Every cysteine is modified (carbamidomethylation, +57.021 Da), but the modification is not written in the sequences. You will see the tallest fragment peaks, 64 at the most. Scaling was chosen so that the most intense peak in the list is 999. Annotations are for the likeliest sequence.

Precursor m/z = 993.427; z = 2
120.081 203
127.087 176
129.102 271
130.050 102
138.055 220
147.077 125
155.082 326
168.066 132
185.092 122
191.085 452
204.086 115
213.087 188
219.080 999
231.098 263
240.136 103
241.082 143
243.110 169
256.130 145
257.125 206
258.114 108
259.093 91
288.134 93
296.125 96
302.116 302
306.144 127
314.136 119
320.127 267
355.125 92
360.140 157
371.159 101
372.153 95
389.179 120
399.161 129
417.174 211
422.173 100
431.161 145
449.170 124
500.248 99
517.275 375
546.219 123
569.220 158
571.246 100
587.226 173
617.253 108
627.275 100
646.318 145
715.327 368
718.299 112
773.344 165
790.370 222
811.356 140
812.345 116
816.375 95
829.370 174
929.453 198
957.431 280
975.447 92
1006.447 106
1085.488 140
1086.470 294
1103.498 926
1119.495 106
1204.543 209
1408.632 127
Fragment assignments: y1 at 147.077 | y3 at 389.179 | y4 at 517.275 | y5 at 646.318 | y7 at 790.370 | y9 at 1006.447 | y10 at 1103.498 | y11 at 1204.543 | y13 at 1408.632 | b2 at 219.080 | b3 at 320.127 | b4 at 449.170 | y1-NH3 at 130.050 | y2-H2O at 257.125 | y3-NH3 at 372.153 | y4-NH3 at 500.248 | y7-NH3 at 773.344 | y10-H2O at 1085.488 | y10-NH3 at 1086.470 | b2-CH4SO at 155.082 | b3-CH4SO at 256.130 | b3-H2O at 302.116 | b4-H2O at 431.161 | a2 at 191.085 | internal PS at 185.092 | internal TE-H2O at 213.087 | internal TE at 231.098 | internal EE-H2O at 241.082 | internal NQ at 243.110 | internal EE at 259.093 | internal GFT-H2O at 288.134 | internal PSE-H2O at 296.125 | internal GFT at 306.144 | internal PSE at 314.136 | internal TEE at 360.140 | internal PSEG at 371.159 | imm F at 120.081
Match: M(ox)ATEEGFTPSEGSEKNQQ (99%)
Modifications: oxidation on M1 | Calculated monoisotopic mass: 1984.8320 Da | Share of listed intensity explained: 66% | Backbone bonds with an ion: 12 of 17 | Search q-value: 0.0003 | From protein: Flagellar filament outer layer protein (flaA, Q73M00) | Location: 332-349 | Species: Treponema denticola | Observed mass: 1984.839 Da

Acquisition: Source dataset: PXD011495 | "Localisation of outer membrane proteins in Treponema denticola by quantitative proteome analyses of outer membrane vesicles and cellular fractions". The material is from Treponema denticola ATCC 35405. Sample details: strain: ATCC 35405. The protein sample was treated with trypsin for digestion. The peptide ions were fragmented by HCD; the mass spectrometer was Q Exactive.